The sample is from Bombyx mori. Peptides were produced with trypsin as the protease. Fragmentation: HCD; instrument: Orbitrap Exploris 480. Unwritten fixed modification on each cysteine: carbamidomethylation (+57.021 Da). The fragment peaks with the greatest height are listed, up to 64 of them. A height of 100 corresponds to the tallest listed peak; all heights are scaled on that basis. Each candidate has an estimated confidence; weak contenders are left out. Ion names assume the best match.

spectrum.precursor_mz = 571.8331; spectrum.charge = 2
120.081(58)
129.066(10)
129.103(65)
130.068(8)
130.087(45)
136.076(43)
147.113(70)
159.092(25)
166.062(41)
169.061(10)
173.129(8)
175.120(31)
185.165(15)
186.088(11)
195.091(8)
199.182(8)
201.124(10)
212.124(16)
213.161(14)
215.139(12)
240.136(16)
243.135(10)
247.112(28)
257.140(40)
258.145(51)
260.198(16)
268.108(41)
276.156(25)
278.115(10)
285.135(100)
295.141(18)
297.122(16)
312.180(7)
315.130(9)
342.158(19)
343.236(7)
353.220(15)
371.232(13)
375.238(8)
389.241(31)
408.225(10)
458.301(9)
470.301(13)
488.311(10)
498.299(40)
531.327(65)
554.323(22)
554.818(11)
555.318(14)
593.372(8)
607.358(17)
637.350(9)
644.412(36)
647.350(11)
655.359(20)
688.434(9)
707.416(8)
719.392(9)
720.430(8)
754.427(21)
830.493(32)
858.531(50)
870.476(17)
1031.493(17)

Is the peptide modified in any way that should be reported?
Negative.

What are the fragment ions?
m/z 120.081: imm. F
m/z 129.103: y1-H2O+
m/z 130.087: y1-NH3+
m/z 147.113: y1+
m/z 173.129: LS-CO internal
m/z 185.165: LV-CO internal
m/z 201.124: LS internal
m/z 213.161: LV internal
m/z 215.139: LE-CO internal
m/z 243.135: LE internal
m/z 257.140: a2+
m/z 258.145: y2-H2O+
m/z 276.156: y2+
m/z 285.135: b2+
m/z 342.158: b3+
m/z 371.232: y3-H2O+
m/z 389.241: y3+
m/z 470.301: y4-H2O+
m/z 488.311: y4+
m/z 498.299: y9++
m/z 637.350: b6-H2O+
m/z 655.359: b6+
m/z 754.427: b7+
m/z 858.531: y8+

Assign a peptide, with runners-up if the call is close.
FHGLSLVLEK (high, 99%)

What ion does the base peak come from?
The ion b2+ accounts for m/z 285.135: the first 2 residues (FH), charge 1+.

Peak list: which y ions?
y1, y2, y3, y4, y8 and y9.